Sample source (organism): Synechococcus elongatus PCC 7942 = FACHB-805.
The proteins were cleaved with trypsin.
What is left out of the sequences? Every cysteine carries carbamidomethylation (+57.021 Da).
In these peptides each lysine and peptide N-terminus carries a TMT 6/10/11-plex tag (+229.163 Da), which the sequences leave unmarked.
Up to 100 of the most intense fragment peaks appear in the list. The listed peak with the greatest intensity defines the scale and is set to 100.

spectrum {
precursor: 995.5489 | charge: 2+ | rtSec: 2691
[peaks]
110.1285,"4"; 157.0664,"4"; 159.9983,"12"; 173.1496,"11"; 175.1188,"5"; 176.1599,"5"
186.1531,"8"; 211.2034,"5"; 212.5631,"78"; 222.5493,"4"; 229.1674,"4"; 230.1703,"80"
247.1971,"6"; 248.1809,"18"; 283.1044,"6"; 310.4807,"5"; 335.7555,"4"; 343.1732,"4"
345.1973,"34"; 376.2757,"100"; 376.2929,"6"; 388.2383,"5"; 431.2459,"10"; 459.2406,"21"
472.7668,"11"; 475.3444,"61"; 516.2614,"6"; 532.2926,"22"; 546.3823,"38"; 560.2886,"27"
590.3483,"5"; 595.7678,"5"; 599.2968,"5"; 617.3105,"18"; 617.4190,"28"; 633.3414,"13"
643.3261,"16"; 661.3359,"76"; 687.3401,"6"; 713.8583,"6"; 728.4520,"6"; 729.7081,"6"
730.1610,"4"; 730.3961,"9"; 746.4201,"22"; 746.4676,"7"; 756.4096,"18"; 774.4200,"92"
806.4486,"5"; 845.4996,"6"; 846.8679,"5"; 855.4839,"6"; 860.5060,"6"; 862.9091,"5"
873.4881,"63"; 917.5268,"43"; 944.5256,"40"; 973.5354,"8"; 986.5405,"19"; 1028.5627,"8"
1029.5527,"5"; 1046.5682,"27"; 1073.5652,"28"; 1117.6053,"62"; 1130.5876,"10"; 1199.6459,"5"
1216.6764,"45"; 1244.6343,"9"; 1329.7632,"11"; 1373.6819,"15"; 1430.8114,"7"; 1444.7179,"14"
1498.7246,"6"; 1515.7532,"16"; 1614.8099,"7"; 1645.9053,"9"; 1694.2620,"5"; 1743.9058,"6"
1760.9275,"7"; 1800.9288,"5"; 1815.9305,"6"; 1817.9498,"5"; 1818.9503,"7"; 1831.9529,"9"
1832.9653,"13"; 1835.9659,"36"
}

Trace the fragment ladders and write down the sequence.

Precursor m/z 995.5489, charge 2+, neutral mass 1989.083 Da.

y ions in order from the C-terminus, measured from water plus a proton (19.018):
y1 376.2757: +357.2579 = K(+229.16)
y2 475.3444: +99.0687 = V
y3 546.3823: +71.0379 = A
y4 617.4190: +71.0367 = A
y5 746.4676: +129.0486 = E
y6 860.5060: +114.0384 = N
y7 917.5268: +57.0208 = G
y8 1046.5682: +129.0414 = E
y9 1117.6053: +71.0371 = A
y10 1216.6764: +99.0711 = V
y11 1329.7632: +113.0868 = L/I
y12 1430.8114: +101.0482 = T
y14 1645.9053: +215.0939 = perhaps N + T, or Q + S (order unknown)
The last y ion falls 344.19 short of MH+, which corresponds to D with the terminal +229.16

b-ion ladder, read starting at the N-terminus, from a single proton (1.007):
b1 345.1973: +344.1900 = D with the terminal +229.16
b2 459.2406: +114.0433 = N
b3 560.2886: +101.0480 = T
b4 661.3359: +101.0473 = T
b5 774.4200: +113.0841 = L/I
b6 873.4881: +99.0681 = V
b7 944.5256: +71.0375 = A
b8 1073.5652: +129.0396 = E
b9 1130.5876: +57.0224 = G
b10 1244.6343: +114.0467 = N
b11 1373.6819: +129.0476 = E
b12 1444.7179: +71.0360 = A
b13 1515.7532: +71.0353 = A
b14 1614.8099: +99.0567 = V
Delta (MH+ - H2O - last b): 357.27 = K(+229.16)

matched_peptide = DNTTIVAEGNEAAVK; calculated_mass = 1989.078 Da. Caveat: nothing in these steps tells L from I.

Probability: 99%
What each peak is: y1 (376.2757), b5 (774.4200), intact tag (230.1703), b4 (661.3359), b6 (873.4881), y9 (1117.6053), y2 (475.3444), y10 (1216.6764), y7 (917.5268), b7 (944.5256), y3 (546.3823), b1 (345.1973), y4 (617.4190), b8 (1073.5652), b3 (560.2886), y8 (1046.5682), a3 (532.2926), a5 (746.4201), b2 (459.2406), precursor-H2O²⁺ (986.5405), b5-H2O (756.4096), b13 (1515.7532), b4-H2O (643.3261), b11 (1373.6819), b12 (1444.7179), a4 (633.3414), y11 (1329.7632), a2 (431.2459), b9 (1130.5876), y14 (1645.9053), b10 (1244.6343), y8-H2O (1028.5627), b14 (1614.8099), y5 (746.4676), y12 (1430.8114), a6 (845.4996), b6-H2O (855.4839), y6 (860.5060), b13-NH3 (1498.7246), y5-H2O (728.4520), y10-NH3 (1199.6459)